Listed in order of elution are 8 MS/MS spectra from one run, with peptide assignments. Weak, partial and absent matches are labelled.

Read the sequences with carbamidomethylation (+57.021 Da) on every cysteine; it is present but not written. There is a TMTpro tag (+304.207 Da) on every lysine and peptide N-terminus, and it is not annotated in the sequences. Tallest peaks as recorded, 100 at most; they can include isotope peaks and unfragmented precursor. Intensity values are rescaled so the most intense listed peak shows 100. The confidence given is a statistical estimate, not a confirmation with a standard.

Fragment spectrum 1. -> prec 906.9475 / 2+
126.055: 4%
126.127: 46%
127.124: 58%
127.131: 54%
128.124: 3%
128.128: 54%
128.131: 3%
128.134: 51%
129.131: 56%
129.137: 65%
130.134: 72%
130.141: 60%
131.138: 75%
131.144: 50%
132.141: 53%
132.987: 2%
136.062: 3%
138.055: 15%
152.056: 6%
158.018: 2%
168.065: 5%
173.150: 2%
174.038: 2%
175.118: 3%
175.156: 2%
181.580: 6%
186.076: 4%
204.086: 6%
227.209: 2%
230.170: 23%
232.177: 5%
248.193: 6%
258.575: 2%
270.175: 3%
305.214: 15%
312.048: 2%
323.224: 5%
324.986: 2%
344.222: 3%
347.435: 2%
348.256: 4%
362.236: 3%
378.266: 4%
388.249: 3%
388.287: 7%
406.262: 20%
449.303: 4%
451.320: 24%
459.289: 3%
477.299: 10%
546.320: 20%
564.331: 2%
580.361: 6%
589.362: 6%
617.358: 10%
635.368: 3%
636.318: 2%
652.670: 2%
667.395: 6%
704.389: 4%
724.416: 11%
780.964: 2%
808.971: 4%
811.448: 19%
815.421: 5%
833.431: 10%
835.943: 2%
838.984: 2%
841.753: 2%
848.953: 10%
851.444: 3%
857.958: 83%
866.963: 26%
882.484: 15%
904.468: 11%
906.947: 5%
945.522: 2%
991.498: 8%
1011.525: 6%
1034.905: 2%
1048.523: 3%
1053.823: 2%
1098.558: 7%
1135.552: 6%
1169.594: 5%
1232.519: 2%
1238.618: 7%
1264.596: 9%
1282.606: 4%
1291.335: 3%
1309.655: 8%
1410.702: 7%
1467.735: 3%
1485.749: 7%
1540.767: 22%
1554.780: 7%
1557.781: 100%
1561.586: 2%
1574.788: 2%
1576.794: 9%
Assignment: TAS(ph)ASEASGSEK
How sure: 90%
Also possible: TASAS(ph)EASGSEK (10%)
Too few site-determining ions to place the modification firmly.
Theoretical neutral mass: 1811.8799 Da; Precursor neutral mass: 1811.880 Da; Order not shown by the fragments: none
Fragment matches, taking the likeliest candidate:
ion	m/z
y1 +K	451.320
y2 +E	580.361
y3 +S	667.395
y4 +G	724.416
y5 +S	811.448
y6 +A	882.484
y7 +E	1011.525
y8 +S	1098.558
y9 +A	1169.594
b1 +T	406.262
b2 +A	477.299
y10-H3PO4	1238.618
y11-H3PO4	1309.655
b2-H2O	459.289
b3-H3PO4	546.320
b4-H3PO4	617.358
b5-H3PO4	704.389
b6-H3PO4	833.431
b7-H3PO4	904.468
b8-H3PO4	991.498
b9-H3PO4	1048.523
b10-H3PO4	1135.552
b11-H3PO4	1264.596
a1	378.266
a2	449.303
precursor-H3PO4++	857.958
precursor++	906.947
intact tag	305.214
reporter	126.127
reporter	127.124
reporter	127.131
reporter	128.124
reporter	128.128
reporter	128.131
reporter	128.134
reporter	129.131
reporter	129.137
reporter	130.134
reporter	130.141
reporter	131.138
reporter	131.144
reporter	132.141

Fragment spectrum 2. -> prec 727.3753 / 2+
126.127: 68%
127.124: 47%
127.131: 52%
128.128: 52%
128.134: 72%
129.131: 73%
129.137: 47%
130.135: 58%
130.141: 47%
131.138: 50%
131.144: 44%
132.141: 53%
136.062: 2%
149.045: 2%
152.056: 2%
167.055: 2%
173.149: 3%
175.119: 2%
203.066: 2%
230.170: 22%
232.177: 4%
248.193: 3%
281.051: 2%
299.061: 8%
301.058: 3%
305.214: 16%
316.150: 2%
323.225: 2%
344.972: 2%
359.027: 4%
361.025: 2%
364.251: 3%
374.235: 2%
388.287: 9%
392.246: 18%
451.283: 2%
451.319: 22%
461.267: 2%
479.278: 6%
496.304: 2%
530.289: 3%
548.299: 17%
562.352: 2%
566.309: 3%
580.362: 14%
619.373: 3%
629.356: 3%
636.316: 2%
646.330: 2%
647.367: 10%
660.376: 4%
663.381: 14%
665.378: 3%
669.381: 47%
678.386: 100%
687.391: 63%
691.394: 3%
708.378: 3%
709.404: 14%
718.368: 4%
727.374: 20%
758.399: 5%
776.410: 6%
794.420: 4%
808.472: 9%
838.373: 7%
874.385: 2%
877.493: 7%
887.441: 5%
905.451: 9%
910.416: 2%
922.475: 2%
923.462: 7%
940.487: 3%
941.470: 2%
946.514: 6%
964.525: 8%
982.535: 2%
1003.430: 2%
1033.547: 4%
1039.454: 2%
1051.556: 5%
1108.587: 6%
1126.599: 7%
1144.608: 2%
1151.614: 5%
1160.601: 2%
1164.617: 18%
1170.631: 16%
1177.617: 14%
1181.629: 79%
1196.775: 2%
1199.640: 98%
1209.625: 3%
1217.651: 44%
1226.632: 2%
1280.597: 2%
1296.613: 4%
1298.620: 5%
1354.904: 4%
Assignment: SSS(ph)VEEK
How sure: 99%
Theoretical neutral mass: 1452.7358 Da; Precursor neutral mass: 1452.736 Da; Order not shown by the fragments: none
Fragment matches:
ion	m/z
y1 +K	451.319
y2 +E	580.362
y3 +E	709.404
y4 +V	808.472
b1 +S	392.246
b2 +S	479.278
b5 +S(ph)VE	874.385
b6 +E	1003.430
y2-H2O	562.352
y3-H2O	691.394
y5-H3PO4	877.493
y6-H3PO4	964.525
b2-H2O	461.267
b3-H3PO4	548.299
b4-H3PO4	647.367
b5-H3PO4	776.410
b6-H3PO4	905.451
a1	364.251
a2	451.283
precursor-H3PO4++	678.386
precursor-H2O++	718.368
precursor++	727.374
intact tag	305.214
reporter	126.127
reporter	127.124
reporter	127.131
reporter	128.128
reporter	128.134
reporter	129.131
reporter	129.137
reporter	130.135
reporter	130.141
reporter	131.138
reporter	131.144
reporter	132.141

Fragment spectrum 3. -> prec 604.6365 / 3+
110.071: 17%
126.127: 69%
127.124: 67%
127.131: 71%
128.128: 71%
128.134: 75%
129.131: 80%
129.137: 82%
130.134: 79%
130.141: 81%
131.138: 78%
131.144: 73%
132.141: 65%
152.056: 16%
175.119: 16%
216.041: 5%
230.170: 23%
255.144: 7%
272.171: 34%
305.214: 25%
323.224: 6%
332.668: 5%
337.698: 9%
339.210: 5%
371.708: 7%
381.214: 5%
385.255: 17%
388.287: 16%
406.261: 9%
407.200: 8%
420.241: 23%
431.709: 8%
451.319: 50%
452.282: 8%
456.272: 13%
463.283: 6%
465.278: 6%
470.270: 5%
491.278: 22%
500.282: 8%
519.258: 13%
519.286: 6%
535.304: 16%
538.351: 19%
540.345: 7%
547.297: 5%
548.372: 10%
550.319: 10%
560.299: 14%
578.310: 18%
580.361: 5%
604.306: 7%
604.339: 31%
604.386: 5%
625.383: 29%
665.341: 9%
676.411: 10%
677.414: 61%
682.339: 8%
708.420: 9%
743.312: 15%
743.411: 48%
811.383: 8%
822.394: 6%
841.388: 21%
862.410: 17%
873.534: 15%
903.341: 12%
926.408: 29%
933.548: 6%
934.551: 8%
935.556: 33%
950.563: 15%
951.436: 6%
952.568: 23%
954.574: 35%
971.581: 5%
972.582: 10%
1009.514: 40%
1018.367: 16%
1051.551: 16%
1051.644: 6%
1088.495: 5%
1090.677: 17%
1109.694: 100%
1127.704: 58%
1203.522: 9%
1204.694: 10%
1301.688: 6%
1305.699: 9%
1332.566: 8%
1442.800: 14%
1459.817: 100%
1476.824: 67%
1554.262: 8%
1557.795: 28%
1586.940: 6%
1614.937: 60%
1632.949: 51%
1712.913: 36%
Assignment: S(ph)GSRS(ph)PVPEK
How sure: 60%
Also possible: SGS(ph)RS(ph)PVPEK (30%)
Too few site-determining ions to place the modification firmly.
Precursor neutral mass: 1810.888 Da
Fragment matches, taking the likeliest candidate:
ion	m/z
y1 +K	451.319
y2 +E	580.361
y3 +P	677.414
y3++	339.210
y5 +PV	873.534
b4-H3PO4++	337.698
b5-H3PO4	841.388
b7-H3PO4++	519.258
intact tag	305.214
reporter	126.127
reporter	127.124
reporter	127.131
reporter	128.128
reporter	128.134
reporter	129.131
reporter	129.137
reporter	130.134
reporter	130.141
reporter	131.138
reporter	131.144
reporter	132.141

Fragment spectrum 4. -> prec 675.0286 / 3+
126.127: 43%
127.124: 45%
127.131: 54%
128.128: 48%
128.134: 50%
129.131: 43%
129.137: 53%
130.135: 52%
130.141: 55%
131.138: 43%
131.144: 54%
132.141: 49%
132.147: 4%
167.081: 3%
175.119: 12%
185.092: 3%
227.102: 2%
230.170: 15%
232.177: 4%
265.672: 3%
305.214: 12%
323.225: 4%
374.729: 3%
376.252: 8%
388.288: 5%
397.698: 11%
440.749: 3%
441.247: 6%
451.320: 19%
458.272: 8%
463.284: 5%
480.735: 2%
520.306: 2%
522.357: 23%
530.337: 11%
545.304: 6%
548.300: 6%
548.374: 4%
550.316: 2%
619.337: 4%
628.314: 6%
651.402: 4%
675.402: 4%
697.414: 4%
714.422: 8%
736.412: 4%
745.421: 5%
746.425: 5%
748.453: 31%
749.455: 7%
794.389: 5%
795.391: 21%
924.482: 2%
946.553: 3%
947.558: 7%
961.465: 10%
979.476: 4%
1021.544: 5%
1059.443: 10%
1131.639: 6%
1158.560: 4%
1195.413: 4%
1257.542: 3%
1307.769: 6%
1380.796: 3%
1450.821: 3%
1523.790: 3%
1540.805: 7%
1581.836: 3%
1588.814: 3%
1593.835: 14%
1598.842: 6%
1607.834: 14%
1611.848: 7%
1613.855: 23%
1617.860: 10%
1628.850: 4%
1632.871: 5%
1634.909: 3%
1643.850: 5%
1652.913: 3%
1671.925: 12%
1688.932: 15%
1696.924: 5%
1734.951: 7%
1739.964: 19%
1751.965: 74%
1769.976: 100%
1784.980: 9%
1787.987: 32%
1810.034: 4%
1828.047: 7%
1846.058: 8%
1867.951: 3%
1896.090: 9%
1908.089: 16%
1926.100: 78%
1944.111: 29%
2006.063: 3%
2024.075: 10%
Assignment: ASSS(ph)KESLSPSVR
How sure: 75%
Also possible: ASS(ph)SKESLSPSVR (10%); other (15%)
Too few site-determining ions to place the modification firmly.
Precursor neutral mass: 2022.064 Da
Fragment matches, taking the likeliest candidate:
ion	m/z
y1 +R	175.119
y4 +PSV	458.272
y5 +S	545.304
y7 +SL	745.421
b1 +A	376.252
b2 +S	463.284
b3 +S	550.316
y4-NH3	441.247
b4-H3PO4	619.337
b8-H3PO4	1380.796
intact tag	305.214
reporter	126.127
reporter	127.124
reporter	127.131
reporter	128.128
reporter	128.134
reporter	129.131
reporter	129.137
reporter	130.135
reporter	130.141
reporter	131.138
reporter	131.144
reporter	132.141
reporter	132.147

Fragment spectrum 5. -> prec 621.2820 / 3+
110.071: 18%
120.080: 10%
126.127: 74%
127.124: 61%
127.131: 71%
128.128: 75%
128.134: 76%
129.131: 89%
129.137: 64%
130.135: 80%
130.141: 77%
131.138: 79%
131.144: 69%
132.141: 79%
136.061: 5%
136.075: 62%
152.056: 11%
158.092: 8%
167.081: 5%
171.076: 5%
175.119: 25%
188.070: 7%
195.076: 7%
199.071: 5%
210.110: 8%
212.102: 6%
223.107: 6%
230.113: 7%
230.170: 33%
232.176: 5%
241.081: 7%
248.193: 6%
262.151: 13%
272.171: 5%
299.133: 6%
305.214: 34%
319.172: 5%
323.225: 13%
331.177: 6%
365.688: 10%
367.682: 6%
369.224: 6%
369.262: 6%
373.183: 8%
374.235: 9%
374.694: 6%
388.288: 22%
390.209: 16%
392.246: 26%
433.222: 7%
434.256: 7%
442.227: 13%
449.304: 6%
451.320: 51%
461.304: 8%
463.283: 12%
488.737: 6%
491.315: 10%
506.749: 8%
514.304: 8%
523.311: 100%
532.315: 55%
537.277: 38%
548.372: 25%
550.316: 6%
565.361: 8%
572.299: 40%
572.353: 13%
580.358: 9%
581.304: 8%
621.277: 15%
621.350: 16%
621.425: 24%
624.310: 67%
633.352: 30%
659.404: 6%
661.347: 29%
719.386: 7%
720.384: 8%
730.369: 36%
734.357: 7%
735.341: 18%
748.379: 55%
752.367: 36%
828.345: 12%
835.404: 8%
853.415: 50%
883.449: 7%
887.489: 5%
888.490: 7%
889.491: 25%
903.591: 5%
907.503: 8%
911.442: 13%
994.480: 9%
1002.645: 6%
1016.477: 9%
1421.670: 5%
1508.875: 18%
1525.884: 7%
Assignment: SASES(ph)YTQSFQSR
How sure: 70%
Also possible: SAS(ph)ESYTQSFQSR (30%)
Too few site-determining ions to place the modification firmly.
Precursor neutral mass: 1860.824 Da
Fragment matches, taking the likeliest candidate:
ion	m/z
y1 +R	175.119
y2 +S	262.151
y3 +Q	390.209
y4 +F	537.277
y5 +S	624.310
y6 +Q	752.367
y7 +T	853.415
y8 +Y	1016.477
b1 +S	392.246
b2 +A	463.283
b3 +S	550.316
y1-NH3	158.092
y3-NH3	373.183
y6-H2O	734.357
y6-NH3	735.341
y6-H2O++	367.682
y7-H2O	835.404
b4-H2O	661.347
b5-H3PO4	748.379
b5-H2O	828.345
b6-H3PO4	911.442
precursor+++	621.277
internal TQ-H2O	212.102
internal TQ	230.113
F immonium	120.080
Y immonium	136.075
intact tag	305.214
reporter	126.127
reporter	127.124
reporter	127.131
reporter	128.128
reporter	128.134
reporter	129.131
reporter	129.137
reporter	130.135
reporter	130.141
reporter	131.138
reporter	131.144
reporter	132.141

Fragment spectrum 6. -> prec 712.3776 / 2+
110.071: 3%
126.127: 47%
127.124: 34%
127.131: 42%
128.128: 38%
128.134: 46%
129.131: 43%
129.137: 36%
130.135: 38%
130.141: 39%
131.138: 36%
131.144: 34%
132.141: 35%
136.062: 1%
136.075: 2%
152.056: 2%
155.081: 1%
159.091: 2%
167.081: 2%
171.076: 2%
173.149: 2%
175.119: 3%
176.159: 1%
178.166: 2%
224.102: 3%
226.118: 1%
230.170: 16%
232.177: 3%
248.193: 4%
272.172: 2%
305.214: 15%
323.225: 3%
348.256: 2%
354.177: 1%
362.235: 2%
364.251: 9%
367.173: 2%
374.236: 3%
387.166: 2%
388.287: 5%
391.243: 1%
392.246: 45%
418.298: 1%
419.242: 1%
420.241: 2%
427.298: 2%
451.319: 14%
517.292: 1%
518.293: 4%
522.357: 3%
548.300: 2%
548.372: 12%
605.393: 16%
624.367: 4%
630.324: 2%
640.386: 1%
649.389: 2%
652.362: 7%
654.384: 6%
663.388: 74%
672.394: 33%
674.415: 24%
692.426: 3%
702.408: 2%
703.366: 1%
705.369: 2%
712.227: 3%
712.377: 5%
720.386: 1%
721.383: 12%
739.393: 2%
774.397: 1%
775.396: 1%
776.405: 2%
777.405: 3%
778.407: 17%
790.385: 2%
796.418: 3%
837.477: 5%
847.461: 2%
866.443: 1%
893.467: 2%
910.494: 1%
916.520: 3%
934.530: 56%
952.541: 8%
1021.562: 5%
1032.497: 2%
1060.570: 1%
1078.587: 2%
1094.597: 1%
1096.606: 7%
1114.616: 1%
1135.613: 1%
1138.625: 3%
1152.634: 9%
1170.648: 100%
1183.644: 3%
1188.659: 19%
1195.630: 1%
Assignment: SPYS(ph)GPK
How sure: 99%
Theoretical neutral mass: 1422.7405 Da; Precursor neutral mass: 1422.741 Da; Order not shown by the fragments: P2-Y3
Fragment matches:
ion	m/z
y1 +K	451.319
y2 +P	548.372
y3 +G	605.393
b1 +S	392.246
b3 +PY	652.362
y4-H3PO4	674.415
y5-H3PO4	837.477
y5-H3PO4++	419.242
y6-H3PO4	934.530
b4-H3PO4	721.383
b5-H3PO4	778.407
a1	364.251
a3	624.367
precursor-H3PO4++	663.388
precursor-H2O++	703.366
precursor++	712.377
internal GP	155.081
Y immonium	136.075
intact tag	305.214
reporter	126.127
reporter	127.124
reporter	127.131
reporter	128.128
reporter	128.134
reporter	129.131
reporter	129.137
reporter	130.135
reporter	130.141
reporter	131.138
reporter	131.144
reporter	132.141

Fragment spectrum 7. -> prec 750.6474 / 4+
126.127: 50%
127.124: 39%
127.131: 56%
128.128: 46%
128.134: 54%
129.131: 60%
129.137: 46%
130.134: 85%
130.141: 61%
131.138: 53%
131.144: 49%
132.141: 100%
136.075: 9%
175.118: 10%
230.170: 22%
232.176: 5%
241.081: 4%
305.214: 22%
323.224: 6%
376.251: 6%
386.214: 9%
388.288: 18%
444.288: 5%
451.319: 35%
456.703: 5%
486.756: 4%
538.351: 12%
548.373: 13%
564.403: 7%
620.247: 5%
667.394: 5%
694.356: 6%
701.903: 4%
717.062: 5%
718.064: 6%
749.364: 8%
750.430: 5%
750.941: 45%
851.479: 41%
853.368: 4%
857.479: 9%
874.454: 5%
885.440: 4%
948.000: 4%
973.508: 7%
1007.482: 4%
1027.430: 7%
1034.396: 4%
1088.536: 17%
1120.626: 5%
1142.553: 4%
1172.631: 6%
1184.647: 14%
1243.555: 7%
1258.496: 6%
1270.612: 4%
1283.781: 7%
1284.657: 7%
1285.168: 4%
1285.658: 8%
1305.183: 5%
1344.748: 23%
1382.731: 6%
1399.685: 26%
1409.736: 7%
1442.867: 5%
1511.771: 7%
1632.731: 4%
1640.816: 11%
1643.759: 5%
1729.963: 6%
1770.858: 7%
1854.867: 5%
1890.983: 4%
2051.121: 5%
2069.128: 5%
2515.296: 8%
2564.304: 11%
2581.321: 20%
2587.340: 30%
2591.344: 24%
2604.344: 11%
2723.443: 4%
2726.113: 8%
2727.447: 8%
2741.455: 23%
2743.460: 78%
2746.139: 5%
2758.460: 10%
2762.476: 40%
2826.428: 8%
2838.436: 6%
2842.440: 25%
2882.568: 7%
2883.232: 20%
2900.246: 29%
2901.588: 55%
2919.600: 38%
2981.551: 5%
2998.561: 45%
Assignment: ALSRS(ph)NEQMVSEKPSESK
How sure: 65%
Also possible: ALS(ph)RSNEQMVSEKPSESK (25%)
Too few site-determining ions to place the modification firmly.
Precursor neutral mass: 2998.560 Da
Fragment matches, taking the likeliest candidate:
ion	m/z
y1 +K	451.319
y2 +S	538.351
y3 +E	667.394
y5 +PS	851.479
y6 +K	1283.781
y10	1729.963
b1 +A	376.251
b7	1142.553
b8 +Q	1270.612
b8-H3PO4	1172.631
b13-H3PO4	2051.121
a3	548.373
intact tag	305.214
reporter	126.127
reporter	127.124
reporter	127.131
reporter	128.128
reporter	128.134
reporter	129.131
reporter	129.137
reporter	130.134
reporter	130.141
reporter	131.138
reporter	131.144
reporter	132.141

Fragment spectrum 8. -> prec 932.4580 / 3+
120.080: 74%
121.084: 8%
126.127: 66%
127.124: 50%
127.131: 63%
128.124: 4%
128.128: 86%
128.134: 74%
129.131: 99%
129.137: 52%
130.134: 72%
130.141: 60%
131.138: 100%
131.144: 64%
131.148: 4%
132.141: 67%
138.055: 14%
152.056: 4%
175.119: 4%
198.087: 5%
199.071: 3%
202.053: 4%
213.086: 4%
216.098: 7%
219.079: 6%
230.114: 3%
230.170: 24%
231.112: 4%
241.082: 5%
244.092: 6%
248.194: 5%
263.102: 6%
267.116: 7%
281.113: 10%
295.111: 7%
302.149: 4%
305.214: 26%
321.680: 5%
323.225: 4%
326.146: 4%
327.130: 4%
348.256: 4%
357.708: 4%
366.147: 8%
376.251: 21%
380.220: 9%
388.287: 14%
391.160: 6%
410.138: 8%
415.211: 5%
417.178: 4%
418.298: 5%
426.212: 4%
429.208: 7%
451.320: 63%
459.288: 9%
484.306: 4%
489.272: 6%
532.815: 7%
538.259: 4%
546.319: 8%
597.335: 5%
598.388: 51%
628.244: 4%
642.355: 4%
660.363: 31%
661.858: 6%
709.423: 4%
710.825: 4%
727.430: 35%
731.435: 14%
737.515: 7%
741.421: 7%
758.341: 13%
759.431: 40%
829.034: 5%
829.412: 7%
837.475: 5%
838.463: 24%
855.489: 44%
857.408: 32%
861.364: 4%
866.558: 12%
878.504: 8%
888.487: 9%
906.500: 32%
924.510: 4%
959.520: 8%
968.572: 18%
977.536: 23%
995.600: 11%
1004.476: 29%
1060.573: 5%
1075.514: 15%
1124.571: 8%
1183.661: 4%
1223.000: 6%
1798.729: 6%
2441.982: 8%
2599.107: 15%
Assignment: ATS(ph)NVFAM(ox)FDQSQIQEFK
How sure: 55%
Also possible: AT(ph)SNVFAM(ox)FDQSQIQEFK (45%)
Too few site-determining ions to place the modification firmly.
Precursor neutral mass: 2794.352 Da
Fragment matches, taking the likeliest candidate:
ion	m/z
y1 +K	451.320
y2 +F	598.388
y3 +E	727.430
y4 +Q	855.489
y5 +I	968.572
y7 +SQ	1183.661
b1 +A	376.251
b4 +TS(ph)N	758.341
b5 +V	857.408
b6 +F	1004.476
b7 +A	1075.514
y3-H2O	709.423
y4-H2O	837.475
y4-NH3	838.463
b2-H2O	459.288
b3-H3PO4	546.319
b4-H3PO4	660.363
b5-H3PO4	759.431
b6-H3PO4	906.500
b7-H3PO4	977.536
b8-H3PO4	1124.571
a1	348.256
a5	829.412
internal QS-H2O	198.087
internal QS	216.098
internal AM(ox)	219.079
internal DQ	244.092
internal FD	263.102
internal M(ox)F-CO	267.116
internal M(ox)F	295.111
internal FAM(ox)	366.147
internal FDQ	391.160
internal M(ox)FD	410.138
F immonium	120.080
intact tag	305.214
reporter	126.127
reporter	127.124
reporter	127.131
reporter	128.124
reporter	128.128
reporter	128.134
reporter	129.131
reporter	129.137
reporter	130.134
reporter	130.141
reporter	131.138
reporter	131.144
reporter	131.148
reporter	132.141
F immonium isotope	121.084

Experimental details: Sampled organism(s): Mus musculus. Sample details: material: chondrocytes; extract: phosphopeptide enriched (Fe-NTA); fraction: 11. Digestion enzyme: trypsin. Acquisition instrument: Orbitrap Fusion Lumos.